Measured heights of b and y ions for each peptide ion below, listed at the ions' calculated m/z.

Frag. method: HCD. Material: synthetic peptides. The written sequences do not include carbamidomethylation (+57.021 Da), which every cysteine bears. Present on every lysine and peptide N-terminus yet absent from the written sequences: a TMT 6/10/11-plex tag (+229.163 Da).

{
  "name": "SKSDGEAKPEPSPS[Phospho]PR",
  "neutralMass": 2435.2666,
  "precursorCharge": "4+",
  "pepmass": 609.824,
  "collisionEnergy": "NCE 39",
  "m_z": [175.119, 272.172, 317.202, 337.734, 381.250, 438.763, 467.274, 497.631, 529.982, 531.795, 567.314, 572.996, 605.347, 634.358, 666.709, 745.943, 858.990, 876.519, 951.033, 1062.583, 1133.620],
  "I": [34, 100, 4, 4, 2, 61, 3, 36, 5, 16, 11, 81, 11, 31, 2, 11, 8, 3, 3, 2, 2],
  "label": ["y1", "y2", "b1", "b2 2+", "b3 2+", "b4 2+", "b5 2+", "b8 3+", "b9 3+", "b6 2+", "b7 2+", "b10 3+", "b11 3+", "b12 3+", "b13 3+", "b8 2+", "b10 2+", "b4", "b12 2+", "b6", "b7"]
}

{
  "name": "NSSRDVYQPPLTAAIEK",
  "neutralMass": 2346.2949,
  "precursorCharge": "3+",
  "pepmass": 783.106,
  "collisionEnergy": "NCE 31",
  "m_z": [376.276, 395.206, 431.245, 505.318, 526.272, 536.334, 584.861, 590.301, 618.402, 638.828, 687.354, 689.440, 743.896, 760.477, 789.405, 794.420, 829.939, 861.524, 865.457, 921.999, 974.608, 986.521, 1002.552, 1051.537, 1071.661, 1168.714, 1179.596, 1486.785, 1558.904],
  "I": [31, 18, 2, 31, 9, 2, 100, 66, 23, 29, 10, 27, 29, 24, 3, 28, 21, 24, 32, 12, 6, 13, 6, 10, 24, 28, 56, 3, 5],
  "label": ["y1", "b5 2+", "b2", "y2", "b7 2+", "y8 2+", "y9 2+", "b8 2+", "y3", "b9 2+", "b10 2+", "y4", "b11 2+", "y5", "b5", "b12 2+", "b13 2+", "y6", "b14 2+", "b15 2+", "y7", "b16 2+", "y16 2+", "b7", "y8", "y9", "b8", "b11", "y12"]
}

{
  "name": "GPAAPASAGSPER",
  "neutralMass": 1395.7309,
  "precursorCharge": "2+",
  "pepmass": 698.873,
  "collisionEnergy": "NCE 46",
  "m_z": [175.119, 287.192, 304.162, 384.244, 401.214, 455.282, 488.246, 526.319, 545.268, 616.305, 623.371, 694.409, 703.337, 774.374, 781.441, 852.478, 871.427, 909.499, 942.464, 996.531, 1013.501, 1110.554],
  "I": [70, 51, 2, 12, 27, 71, 7, 100, 10, 10, 4, 14, 10, 7, 13, 4, 35, 7, 11, 4, 6, 11],
  "label": ["y1", "b1", "y2", "b2", "y3", "b3", "y4", "b4", "y5", "y6", "b5", "b6", "y7", "y8", "b7", "b8", "y9", "b9", "y10", "b10", "y11", "y12"]
}